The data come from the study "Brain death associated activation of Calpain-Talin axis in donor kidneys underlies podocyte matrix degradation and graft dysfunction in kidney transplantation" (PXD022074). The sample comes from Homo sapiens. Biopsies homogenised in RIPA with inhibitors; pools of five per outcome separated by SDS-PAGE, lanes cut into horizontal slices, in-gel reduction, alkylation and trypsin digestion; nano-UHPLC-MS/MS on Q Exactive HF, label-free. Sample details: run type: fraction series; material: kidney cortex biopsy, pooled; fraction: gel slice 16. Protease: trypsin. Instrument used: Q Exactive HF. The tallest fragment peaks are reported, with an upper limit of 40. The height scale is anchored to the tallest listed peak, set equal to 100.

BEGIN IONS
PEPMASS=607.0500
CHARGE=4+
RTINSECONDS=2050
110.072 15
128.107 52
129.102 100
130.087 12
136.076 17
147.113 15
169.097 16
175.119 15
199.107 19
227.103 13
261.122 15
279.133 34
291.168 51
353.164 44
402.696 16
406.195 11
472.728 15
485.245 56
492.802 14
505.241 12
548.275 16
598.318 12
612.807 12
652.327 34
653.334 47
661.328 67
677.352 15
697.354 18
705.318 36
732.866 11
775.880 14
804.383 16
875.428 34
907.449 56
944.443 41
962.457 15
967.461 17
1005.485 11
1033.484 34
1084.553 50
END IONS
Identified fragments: immonium H 110.072; a1 128.107; y1-H2O 129.102; y1-NH3 130.087; immonium Y 136.076; y1 147.113; internal AP 169.097; internal PE-CO 199.107; internal PE 227.103; y3 291.168; b5^2 353.164; b6^2 402.696; a3 406.195; b8-H2O^2 472.728; y5 485.245; y11^2 548.275; y12^2 612.807; y13-H2O^2 652.327; y7 653.334; y13^2 661.328; b5 705.318; y16^2 775.880; b6 804.383; b7 875.428; b8-H2O 944.443; b8 962.457; y10 967.461; b9 1033.484
Proposed peptide: [Acetyl]-LYDRDVASAAPEKAENPAGHGSK (confidence 85%)
Modified residues: acetylation on the N-terminus
Formula: C103H161N31O37
Error: +1.6 ppm
Share of listed intensity explained: 76%
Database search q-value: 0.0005
Protein match: Polymerase delta-interacting protein 2 (POLDIP2, Q9Y2S7)
Protein's organism: Homo sapiens
Order taken from the database: L1-D5, A14-N16, P17-A18, G19-H20, G21-S22